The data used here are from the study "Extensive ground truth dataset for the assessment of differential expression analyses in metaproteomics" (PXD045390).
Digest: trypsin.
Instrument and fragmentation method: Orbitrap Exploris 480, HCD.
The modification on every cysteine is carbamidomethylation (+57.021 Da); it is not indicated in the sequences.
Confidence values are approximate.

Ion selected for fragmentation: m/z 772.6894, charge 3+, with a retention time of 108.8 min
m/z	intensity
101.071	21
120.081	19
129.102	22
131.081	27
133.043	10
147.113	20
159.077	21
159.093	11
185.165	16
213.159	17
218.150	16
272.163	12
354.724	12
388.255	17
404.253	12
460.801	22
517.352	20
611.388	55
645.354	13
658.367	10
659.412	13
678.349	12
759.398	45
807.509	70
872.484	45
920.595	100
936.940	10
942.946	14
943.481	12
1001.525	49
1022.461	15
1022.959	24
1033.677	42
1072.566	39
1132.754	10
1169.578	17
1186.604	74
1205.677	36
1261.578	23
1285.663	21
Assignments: -
First choice: unknown
Observed mass: 2315.046 Da